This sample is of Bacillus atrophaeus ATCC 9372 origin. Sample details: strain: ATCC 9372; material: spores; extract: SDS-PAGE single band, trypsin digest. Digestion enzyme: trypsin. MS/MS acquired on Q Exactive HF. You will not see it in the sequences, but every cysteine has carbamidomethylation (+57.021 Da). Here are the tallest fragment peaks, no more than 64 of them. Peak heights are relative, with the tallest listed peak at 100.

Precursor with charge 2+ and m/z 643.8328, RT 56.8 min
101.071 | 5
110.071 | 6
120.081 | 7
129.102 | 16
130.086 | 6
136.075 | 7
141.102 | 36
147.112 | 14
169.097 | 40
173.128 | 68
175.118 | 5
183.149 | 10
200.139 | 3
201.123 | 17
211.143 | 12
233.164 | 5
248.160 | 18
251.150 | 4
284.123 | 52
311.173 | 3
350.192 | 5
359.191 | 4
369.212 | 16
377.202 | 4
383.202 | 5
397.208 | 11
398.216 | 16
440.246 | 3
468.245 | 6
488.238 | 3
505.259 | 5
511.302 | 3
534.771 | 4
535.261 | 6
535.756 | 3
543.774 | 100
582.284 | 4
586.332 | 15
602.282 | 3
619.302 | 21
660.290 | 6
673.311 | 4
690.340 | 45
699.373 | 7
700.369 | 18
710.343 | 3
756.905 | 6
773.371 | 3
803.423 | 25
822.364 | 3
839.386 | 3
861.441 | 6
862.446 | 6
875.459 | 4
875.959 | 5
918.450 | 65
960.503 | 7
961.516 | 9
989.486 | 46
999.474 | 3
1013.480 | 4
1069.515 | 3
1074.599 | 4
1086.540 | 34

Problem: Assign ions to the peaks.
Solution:
ion	m/z
y10++	543.77
a2+	173.13
y8+	918.45
PAD internal	284.12
y9+	989.49
y6+	690.34
PA internal	169.10
PA-CO internal	141.10
y10+	1086.54
y7+	803.42
y5+	619.30
y2+	248.16
b2+	201.12
b4+	369.21
y1-H2O+	129.10
y1+	147.11
LP internal	211.14
LPAD internal	397.21
LP-CO internal	183.15
PADIA internal	468.25
y10-NH3++	535.26
y1-NH3+	130.09
imm Q	101.07
y4+	505.26
y3-H2O+	359.19
y10-H2O++	534.77
PADIAN internal	582.28
y3+	377.20
y6-NH3+	673.31
y4-NH3+	488.24
y10-NH3+	1069.52

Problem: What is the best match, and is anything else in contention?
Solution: SLPADIANQETK
Match probability: 0.99

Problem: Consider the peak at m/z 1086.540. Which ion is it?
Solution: The peak at m/z 1086.540 belongs to y10+, i.e. the last 10 residues (PADIANQETK), charge 1+.

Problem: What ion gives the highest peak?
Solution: mz=543.774; ion=y10++; description=the last 10 residues (PADIANQETK), charge 2+

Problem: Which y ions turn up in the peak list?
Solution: y1, y2, y3, y4, y5, y6, y7, y8, y9 and y10.

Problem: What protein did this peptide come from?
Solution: Damage-inducible protein DinB (BATR1942_03055, A0ABM5LUS4), residues 24 to 35.